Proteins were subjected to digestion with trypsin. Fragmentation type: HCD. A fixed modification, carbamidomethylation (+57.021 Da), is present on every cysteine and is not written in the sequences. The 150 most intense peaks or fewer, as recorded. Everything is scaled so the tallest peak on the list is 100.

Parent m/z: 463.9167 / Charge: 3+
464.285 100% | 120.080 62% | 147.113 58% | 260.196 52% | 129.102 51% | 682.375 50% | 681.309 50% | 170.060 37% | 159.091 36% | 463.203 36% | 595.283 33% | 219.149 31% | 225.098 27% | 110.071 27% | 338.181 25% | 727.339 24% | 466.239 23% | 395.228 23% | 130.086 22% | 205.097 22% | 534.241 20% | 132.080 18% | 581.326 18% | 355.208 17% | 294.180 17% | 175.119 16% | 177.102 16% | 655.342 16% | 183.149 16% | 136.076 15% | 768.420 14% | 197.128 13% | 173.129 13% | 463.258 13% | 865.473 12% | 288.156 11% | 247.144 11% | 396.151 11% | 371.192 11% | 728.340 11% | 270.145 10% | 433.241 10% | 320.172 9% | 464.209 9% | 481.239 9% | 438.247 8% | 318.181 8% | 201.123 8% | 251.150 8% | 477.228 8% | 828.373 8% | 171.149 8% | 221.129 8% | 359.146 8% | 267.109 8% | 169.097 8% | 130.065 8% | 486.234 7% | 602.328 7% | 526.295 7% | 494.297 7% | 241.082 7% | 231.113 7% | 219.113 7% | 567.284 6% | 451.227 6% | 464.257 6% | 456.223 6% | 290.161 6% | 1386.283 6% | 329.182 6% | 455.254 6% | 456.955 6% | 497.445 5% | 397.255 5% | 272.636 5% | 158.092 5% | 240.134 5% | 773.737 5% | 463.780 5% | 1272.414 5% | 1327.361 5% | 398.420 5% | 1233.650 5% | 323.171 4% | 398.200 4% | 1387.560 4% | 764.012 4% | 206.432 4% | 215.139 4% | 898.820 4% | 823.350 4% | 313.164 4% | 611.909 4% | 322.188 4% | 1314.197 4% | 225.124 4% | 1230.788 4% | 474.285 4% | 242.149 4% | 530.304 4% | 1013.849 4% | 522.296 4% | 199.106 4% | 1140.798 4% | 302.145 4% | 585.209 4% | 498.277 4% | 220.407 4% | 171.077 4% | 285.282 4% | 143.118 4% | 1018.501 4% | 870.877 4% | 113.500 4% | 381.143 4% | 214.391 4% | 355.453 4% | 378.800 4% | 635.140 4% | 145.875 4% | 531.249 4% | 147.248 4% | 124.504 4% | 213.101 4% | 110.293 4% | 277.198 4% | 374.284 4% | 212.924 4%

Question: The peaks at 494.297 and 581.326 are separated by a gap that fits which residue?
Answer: Observed difference: 87.029. Matching residue: serine (S). Residue mass: 87.032.

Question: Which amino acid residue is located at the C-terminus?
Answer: K, that is, lysine.

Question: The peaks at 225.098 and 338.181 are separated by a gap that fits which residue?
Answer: Difference 113.083, in line with leucine or isoleucine (L/I) (residue mass 113.084).

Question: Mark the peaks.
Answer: 147.113: y1, 294.180: y2, 395.228: y3, 494.297: y4, 581.326: y5, 682.375: y6, 225.098: b2, 338.181: b3, 466.239: b4, 595.283: b5, 129.102: y1-H2O, 130.086: y1-NH3, 320.172: b3-H2O, 438.247: a4, 567.284: a5, 270.145: int(TSV-H2O), 288.156: int(TSV), 329.182: int(SLQ), 371.192: int(LQE), 110.071: imm(H), 120.080: imm(F)

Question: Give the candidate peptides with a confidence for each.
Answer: HSLQEITSVTFK
How sure: firm, 99%

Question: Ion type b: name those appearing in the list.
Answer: b2, b3, b4 and b5.

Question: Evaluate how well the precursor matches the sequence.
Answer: The m/z calculates to 463.9173, so the error is -1.2 ppm.

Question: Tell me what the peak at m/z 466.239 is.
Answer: You are looking at b4 at m/z 466.239, which corresponds to the first 4 residues (HSLQ), charge 1+.